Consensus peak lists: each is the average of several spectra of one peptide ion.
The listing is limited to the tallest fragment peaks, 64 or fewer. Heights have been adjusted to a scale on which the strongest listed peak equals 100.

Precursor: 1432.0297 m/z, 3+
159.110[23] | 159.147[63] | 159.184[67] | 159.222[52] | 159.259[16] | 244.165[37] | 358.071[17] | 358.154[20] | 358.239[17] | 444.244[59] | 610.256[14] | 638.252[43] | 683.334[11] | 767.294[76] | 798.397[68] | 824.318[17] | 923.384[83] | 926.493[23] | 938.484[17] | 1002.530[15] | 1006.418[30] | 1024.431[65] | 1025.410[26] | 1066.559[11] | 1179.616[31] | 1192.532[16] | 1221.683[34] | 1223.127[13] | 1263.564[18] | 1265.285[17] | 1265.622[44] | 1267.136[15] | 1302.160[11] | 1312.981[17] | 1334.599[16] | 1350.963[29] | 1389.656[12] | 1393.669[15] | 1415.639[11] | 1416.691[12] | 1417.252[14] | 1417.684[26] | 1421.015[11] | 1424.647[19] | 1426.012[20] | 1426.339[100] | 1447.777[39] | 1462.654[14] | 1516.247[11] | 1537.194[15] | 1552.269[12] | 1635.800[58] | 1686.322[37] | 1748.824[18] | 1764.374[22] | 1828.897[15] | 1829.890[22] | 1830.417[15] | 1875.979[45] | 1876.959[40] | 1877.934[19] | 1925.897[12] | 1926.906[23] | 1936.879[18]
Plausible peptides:
1. DNEAAHEGVTPAAAQTQASSPEQKPETTPEPVVKPAADAEPK (0.99)
Calculated mass: 4293.0673 Da
Cleavages seen: 22 of 41
Protein's organism: Escherichia coli
Order not fixed by the main ion series: N2-H6, P11-A12, T16-Q17, A18-S19, P21-E22, P25-T28, P29-E30, P31-V33, P35-D38, A39-E40, P41-K42
Marked peaks: 244.165 y_2, 444.244 y_4, 610.256 a_6, 638.252 b_6, 683.334 y_7-H2O, 767.294 b_7, 798.397 y_8, 824.318 b_8, 923.384 b_9, 926.493 y_9, 938.484 y_18 2+, 1002.530 y_19 2+, 1006.418 b_10-H2O, 1024.431 b_10, 1066.559 y_20 2+, 1179.616 y_22 2+, 1192.532 b_12, 1221.683 y_12, 1223.127 y_23 2+, 1263.564 b_13, 1302.160 y_25 2+, 1334.599 b_14, 1393.669 y_41 3+, 1415.639 b_28-NH3 2+, 1416.691 y_27 2+, 1426.012 p-H2O 3+, 1426.339 p-NH3 3+, 1447.777 y_14, 1462.654 b_15, 1516.247 y_29 2+, 1537.194 b_30 2+, 1635.800 y_32 2+, 1686.322 y_33 2+, 1748.824 b_34 2+, 1764.374 y_35 2+, 1828.897 y_36 2+, 1875.979 y_18, 1876.959 y_18 isotope, 1877.934 y_18 2nd isotope, 1925.897 b_38 2+, 1936.879 b_20

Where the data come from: Sample: Escherichia coli. Fragmentation method: HCD.